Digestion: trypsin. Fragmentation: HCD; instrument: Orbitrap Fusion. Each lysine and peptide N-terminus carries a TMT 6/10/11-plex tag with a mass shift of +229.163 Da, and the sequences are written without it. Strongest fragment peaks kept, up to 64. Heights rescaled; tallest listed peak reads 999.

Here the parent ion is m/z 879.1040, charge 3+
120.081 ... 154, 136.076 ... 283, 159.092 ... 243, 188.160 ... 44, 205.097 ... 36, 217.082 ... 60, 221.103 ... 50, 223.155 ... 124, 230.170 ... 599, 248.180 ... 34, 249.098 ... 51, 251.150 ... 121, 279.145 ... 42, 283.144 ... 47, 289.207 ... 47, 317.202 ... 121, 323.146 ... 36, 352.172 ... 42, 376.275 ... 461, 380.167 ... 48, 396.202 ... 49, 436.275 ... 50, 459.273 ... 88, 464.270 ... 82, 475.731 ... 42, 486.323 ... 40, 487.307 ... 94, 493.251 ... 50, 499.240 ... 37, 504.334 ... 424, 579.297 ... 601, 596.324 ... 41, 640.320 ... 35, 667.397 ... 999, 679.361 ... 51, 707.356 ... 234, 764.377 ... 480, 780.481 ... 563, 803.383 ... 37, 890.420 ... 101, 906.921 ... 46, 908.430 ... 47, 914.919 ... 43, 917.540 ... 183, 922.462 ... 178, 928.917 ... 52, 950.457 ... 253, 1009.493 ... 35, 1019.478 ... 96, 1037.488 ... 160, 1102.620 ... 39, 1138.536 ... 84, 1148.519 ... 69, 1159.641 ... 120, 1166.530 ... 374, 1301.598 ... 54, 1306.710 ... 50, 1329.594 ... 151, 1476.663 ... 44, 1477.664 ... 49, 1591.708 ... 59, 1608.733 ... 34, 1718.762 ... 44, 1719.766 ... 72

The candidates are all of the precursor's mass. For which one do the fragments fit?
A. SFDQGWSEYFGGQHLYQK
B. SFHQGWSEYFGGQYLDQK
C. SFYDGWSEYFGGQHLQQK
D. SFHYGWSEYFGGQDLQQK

A; SFDQGWSEYFGGQHLYQK. Compare the matched b and y ions: 20 for A, 4 for B, 4 for C and 5 for D.

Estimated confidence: 0.99
Explained peaks:
667.397  y3
579.297  b3
230.170  cleaved tag
780.481  y4
764.377  b5
376.275  y1
504.334  y2
1166.530  b8
136.076  imm. Y
950.457  b6
159.092  imm. W
707.356  b4
917.540  y5
922.462  a6
1037.488  b7
120.081  imm. F
1329.594  b9
223.155  HL-CO internal
251.150  HL internal
317.202  b1
1159.641  y8
1019.478  b7-H2O
487.307  y2-NH3
459.273  y5²⁺
1138.536  a8
464.270  b2
1719.766  b13+i
1148.519  b8-H2O
217.082  SE internal
1301.598  a9
679.361  a4
1306.710  y9
436.275  a2
1477.664  b10+i
380.167  GGQH internal
289.207  a1
1476.663  b10
1718.762  b13
486.323  y2-H2O
1102.620  y7
323.146  GQH internal
205.097  FG internal
1009.493  a7